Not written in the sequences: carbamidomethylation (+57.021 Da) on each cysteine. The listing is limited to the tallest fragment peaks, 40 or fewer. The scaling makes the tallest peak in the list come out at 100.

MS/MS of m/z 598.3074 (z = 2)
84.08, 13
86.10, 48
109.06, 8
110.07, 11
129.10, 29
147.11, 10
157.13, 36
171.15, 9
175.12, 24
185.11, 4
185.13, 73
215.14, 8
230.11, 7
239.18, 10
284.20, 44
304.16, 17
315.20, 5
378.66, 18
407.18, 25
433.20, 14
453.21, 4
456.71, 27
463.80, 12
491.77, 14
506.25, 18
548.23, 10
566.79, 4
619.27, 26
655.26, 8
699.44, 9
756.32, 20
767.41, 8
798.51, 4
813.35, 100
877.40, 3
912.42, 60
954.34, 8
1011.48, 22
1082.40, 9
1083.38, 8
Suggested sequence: ALVVGHADEER 99%
Calculated mass: 1194.5993 Da
Matched intensity: 75%
Bond coverage: 9 of 10
Source protein: AAA ATPase forming ring-shaped complexes (arc, A0A9R0NZF4)
Position in protein: 145-155
Peak labels:
L/I immonium: 86.10
H immonium: 110.07
a2: 157.13
y1: 175.12
b2: 185.13
b3: 284.20
y2: 304.16
y6^2: 378.66
y7^2: 407.18
y3: 433.20
y8^2: 456.71
y9^2: 506.25
y4: 548.23
y5: 619.27
y6: 756.32
y7: 813.35
y8: 912.42
y9: 1011.48

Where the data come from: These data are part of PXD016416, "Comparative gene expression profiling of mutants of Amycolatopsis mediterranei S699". This sample is of Amycolatopsis mediterranei S699 origin. Digestion was done with trypsin. Instrument: Q Exactive.